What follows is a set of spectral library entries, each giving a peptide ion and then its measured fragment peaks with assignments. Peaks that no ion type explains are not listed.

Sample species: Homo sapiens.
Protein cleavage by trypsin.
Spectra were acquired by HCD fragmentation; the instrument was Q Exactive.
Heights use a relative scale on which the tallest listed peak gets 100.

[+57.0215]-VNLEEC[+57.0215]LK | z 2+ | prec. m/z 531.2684
102.06 = 1 (E immonium)
129.10 = 100 (a_1)
130.09 = 3 (y_1-NH3)
133.04 = 2 (C(cam) immonium)
147.11 = 5 (y_1)
200.14 = 2 (internal NL-CO)
228.13 = 2 (internal NL)
242.19 = 1 (y_2-H2O)
260.20 = 3 (y_2)
271.14 = 13 (b_2)
290.08 = 2 (internal EC[+57.0215])
357.18 = 1 (internal NLE)
384.23 = 2 (b_3)
401.11 = 2 (internal EEC[+57.0215]-H2O)
419.12 = 2 (internal EEC[+57.0215])
420.23 = 7 (y_3)
486.22 = 1 (internal NLEE)
549.27 = 10 (y_4)
660.31 = 2 (y_5-H2O)
678.31 = 9 (y_5)
791.40 = 15 (y_6)
888.41 = 7 (y_7-NH3)
905.44 = 14 (y_7)
Probability correct: 85%

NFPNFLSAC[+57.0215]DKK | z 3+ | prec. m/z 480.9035
120.08 = 100 (F immonium)
129.10 = 27 (y_1-H2O)
130.09 = 9 (y_1-NH3)
133.04 = 5 (C(cam) immonium)
147.11 = 13 (y_1)
184.11 = 7 (internal PN-CO)
201.12 = 2 (internal LS)
212.10 = 41 (internal PN)
234.12 = 76 (a_2)
244.13 = 5 (internal DK)
257.20 = 2 (y_2-H2O)
262.12 = 12 (b_2)
275.21 = 20 (y_2)
276.07 = 6 (internal C[+57.0215]D)
359.17 = 18 (b_3)
390.23 = 2 (y_3)
404.16 = 2 (internal C[+57.0215]DK)
434.13 = 2 (internal SAC[+57.0215]D)
541.77 = 2 (y_9++)
550.27 = 6 (y_4)
581.78 = 2 (y_10-NH3++)
590.30 = 9 (y_10++)
621.30 = 7 (y_5)
708.34 = 21 (y_6)
821.42 = 12 (y_7)
968.48 = 11 (y_8)
1082.52 = 7 (y_9)
Probability correct: 99%